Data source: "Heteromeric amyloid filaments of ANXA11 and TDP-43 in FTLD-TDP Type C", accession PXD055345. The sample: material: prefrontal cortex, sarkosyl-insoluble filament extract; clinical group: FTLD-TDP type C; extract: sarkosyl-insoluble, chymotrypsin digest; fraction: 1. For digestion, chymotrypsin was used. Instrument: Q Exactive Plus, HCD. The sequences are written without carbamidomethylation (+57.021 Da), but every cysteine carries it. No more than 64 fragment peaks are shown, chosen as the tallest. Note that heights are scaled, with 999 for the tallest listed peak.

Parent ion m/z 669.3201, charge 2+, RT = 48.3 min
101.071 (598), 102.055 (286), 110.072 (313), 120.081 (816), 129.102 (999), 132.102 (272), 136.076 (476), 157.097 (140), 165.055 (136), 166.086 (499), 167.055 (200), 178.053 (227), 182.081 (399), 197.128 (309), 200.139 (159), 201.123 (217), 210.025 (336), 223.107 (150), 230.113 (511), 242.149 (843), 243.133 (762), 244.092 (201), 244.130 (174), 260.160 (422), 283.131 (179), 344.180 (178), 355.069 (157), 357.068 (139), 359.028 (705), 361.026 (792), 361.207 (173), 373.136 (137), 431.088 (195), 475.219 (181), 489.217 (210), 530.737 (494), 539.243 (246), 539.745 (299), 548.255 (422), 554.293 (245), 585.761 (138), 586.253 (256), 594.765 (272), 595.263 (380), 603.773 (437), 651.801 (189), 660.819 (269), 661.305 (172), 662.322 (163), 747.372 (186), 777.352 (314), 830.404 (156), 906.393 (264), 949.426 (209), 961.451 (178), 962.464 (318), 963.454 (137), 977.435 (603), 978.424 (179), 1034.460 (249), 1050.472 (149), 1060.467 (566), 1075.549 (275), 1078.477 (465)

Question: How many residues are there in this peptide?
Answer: 11 residues in total.

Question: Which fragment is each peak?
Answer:
101.071: Imm-Q
102.055: Imm-E
120.081: Imm-F
132.102: y(1)
242.149: y(2)-H2O
243.133: y(2)-NH3
260.160: y(2)
344.180: y(3)-NH3
361.207: y(3)
489.217: b(8)++
530.737: b(9)-H2O++
539.745: b(9)++
554.293: y(9)++
594.765: b(10)-H2O++
595.263: b(10)-NH3++
603.773: b(10)++
662.322: b(5)
777.352: b(6)
906.393: b(7)
962.464: y(8)-NH3
977.435: b(8)
1060.467: b(9)-H2O
1078.477: b(9)

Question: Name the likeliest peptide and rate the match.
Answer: DDKRFDEATQL
Reliability: confident, 99%

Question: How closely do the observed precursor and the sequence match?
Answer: The m/z calculates to 669.3202, so the error is -0.2 ppm.